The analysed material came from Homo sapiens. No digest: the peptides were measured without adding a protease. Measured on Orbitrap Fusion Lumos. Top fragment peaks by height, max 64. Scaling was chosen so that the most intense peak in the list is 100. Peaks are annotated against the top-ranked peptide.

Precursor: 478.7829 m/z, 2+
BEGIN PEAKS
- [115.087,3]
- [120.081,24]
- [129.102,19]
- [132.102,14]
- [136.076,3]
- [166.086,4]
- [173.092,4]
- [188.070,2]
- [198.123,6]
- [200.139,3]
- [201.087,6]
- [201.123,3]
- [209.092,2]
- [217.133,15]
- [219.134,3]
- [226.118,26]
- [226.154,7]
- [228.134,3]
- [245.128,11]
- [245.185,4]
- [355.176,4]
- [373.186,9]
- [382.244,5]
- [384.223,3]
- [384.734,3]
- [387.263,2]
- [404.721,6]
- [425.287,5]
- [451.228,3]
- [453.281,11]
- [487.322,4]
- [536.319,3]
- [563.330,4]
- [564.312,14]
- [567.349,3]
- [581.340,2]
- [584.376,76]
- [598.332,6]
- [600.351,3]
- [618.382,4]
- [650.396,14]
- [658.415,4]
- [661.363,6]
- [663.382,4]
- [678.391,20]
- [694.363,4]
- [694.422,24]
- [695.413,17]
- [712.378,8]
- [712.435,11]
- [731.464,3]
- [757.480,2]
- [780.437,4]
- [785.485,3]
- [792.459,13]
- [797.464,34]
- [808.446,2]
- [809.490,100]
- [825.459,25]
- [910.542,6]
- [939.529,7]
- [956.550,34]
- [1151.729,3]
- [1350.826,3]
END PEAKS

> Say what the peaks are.
y1 (132.102) | y2 (245.185) | y4 (487.322) | y5 (584.376) | y6 (712.435) | y7 (809.490) | b2 (245.128) | b3 (373.186) | b5 (598.332) | b6 (712.378) | b7 (825.459) | y5-NH3 (567.349) | y6-NH3 (695.413) | y7-NH3 (792.459) | b3-H2O (355.176) | b6-H2O (694.363) | b7-NH3²⁺ (404.721) | a2 (217.133) | a7 (797.464) | precursor (956.550) | int. PQ-CO (198.123) | int. NL-CO (200.139) | int. PQ (226.118) | int. PK (226.154) | int. NL (228.134) | int. PKNL (453.281) | int. PQPKNL (678.391) | imm(F) (120.081)

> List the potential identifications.
FPQPKNLL
Conf.: 0.99

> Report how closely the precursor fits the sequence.
Error +2.2 ppm vs. calculated m/z 478.7818.

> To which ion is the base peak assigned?
m/z 809.490 is identified as y7, representing the last 7 residues (PQPKNLL), charge 1+.

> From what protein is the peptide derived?
ATP-dependent RNA helicase DHX30 (DHX30, Q7L2E3), residues 50 to 57.

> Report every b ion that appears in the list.
b2, b3, b5, b6 and b7.